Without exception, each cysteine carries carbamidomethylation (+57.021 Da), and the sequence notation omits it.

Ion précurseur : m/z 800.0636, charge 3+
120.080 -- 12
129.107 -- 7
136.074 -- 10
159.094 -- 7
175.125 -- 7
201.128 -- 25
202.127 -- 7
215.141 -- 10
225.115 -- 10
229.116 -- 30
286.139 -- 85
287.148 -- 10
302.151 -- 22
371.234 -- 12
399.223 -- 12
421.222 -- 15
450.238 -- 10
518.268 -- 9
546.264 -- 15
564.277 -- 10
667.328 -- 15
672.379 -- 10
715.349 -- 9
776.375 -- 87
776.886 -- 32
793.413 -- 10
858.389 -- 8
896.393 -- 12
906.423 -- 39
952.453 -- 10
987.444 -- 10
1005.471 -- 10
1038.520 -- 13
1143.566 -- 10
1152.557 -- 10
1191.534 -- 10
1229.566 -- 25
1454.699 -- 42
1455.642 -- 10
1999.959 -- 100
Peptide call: DLGLPGFFPPQSHVTTVEDEGR
Certainty: 0.90
Lower-ranked matches: none
Molecular formula: C107H160N28O35 | Neutral mass: 2397.169 Da | Order taken from the database: D1-L2, P5-F8, P10-Q11, S12-H13, T15-R22
Fragment annotation: 906.423 (y8+), 1005.471 (y9+), 1229.566 (y11+), 1454.699 (y13+), 776.375 (y14++), 1999.959 (y18+), 229.116 (b2+), 286.139 (b3+), 399.223 (b4+), 1152.557 (b11-NH3+), 302.151 (int PGF), 120.080 (imm(F))

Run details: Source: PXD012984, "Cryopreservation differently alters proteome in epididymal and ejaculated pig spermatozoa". Sample origin: Sus scrofa domesticus. Conditions of this sample: material: spermatozoa. Digestion protease: trypsin. The data come from TripleTOF 5600.